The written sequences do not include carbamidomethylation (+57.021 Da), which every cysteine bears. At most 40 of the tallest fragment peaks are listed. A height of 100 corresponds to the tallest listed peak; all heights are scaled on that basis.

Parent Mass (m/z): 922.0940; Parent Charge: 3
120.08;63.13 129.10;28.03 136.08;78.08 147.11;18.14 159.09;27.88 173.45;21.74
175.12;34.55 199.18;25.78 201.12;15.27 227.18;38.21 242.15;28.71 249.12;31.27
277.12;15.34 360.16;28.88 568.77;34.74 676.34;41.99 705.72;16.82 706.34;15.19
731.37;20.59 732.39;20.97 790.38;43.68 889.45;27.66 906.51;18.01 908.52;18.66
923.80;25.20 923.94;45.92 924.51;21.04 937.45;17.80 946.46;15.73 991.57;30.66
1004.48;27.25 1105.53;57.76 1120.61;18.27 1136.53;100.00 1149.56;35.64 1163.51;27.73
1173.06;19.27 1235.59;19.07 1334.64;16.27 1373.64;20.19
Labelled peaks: y1 +R at 175.12; y6 at 676.34; y7 +N at 790.38; y8 +V at 889.45; y9 +D at 1004.48; y10 +T at 1105.53; b6 at 732.39; immonium F at 120.08; immonium Y at 136.08
Suggested sequence: QRYGNLFDMYEEITDVNPGEFAR
Confidence: 90%
Mods: none; Molecular formula: C122H178N32O40S; Bond coverage: 7 of 22; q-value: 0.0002; Precursor neutral mass: 2763.260 Da; Residues whose order the peaks leave open: Q1-L6, F7-I13, P18-A22

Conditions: Conditions of this sample: organism: mouse cecal microbiota; treatment: 100% U-13C glucose labelling; medium: deoxygenated M9 medium with 0.3 g/L sodium thioglycolate; setting: anaerobic incubation. Digested with trypsin. Acquired on Orbitrap Fusion Lumos with HCD.